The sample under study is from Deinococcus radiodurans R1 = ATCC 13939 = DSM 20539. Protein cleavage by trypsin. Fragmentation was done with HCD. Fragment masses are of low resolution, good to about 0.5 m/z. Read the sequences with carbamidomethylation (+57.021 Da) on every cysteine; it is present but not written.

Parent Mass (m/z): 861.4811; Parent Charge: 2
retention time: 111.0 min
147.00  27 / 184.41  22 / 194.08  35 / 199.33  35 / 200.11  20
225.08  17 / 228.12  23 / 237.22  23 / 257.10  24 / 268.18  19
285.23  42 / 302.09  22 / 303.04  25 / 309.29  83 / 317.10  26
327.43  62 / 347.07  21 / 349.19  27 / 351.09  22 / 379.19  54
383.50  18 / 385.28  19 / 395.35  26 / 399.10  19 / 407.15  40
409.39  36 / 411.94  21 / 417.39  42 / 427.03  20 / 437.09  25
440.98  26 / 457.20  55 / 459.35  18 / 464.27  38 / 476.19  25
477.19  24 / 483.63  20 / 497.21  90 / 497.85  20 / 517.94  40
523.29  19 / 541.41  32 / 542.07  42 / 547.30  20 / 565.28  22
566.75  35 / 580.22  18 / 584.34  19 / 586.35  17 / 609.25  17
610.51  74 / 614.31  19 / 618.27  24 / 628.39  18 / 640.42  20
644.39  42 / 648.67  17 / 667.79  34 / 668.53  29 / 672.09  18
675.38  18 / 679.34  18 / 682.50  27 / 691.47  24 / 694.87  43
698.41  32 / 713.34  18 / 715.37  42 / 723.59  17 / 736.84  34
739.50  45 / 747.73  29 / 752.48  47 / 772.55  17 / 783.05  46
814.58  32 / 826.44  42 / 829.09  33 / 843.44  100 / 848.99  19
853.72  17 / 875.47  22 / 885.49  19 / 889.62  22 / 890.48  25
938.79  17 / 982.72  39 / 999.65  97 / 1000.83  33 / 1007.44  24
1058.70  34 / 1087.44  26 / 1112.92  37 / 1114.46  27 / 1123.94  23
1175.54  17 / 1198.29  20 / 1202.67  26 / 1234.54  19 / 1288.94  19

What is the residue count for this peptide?
Residue count: 18.

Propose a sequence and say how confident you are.
[-17.0265]-QSQIGLINAVAGGINGVK
Reliability: secure

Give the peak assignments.
417.39 = y4, 644.39 = y7, 715.37 = y8, 814.58 = y9, 885.49 = y10, 999.65 = y11, 1112.92 = y12, 199.33 = b2, 327.43 = b3, 497.21 = b5, 610.51 = b6, 723.59 = b7, 285.23 = y3-H2O, 309.29 = b3-H2O, 890.48 = b9-H2O, 1000.83 = y11 isotope

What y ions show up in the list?
y4, y7, y8, y9, y10, y11 and y12.

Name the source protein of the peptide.
Uncharacterized protein DR_0888 (DR_0888, Q9RVY3), residues 45 to 62.

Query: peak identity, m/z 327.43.
m/z 327.43 is assigned as b3, that is, the first 3 residues (QSQ), charge 1+.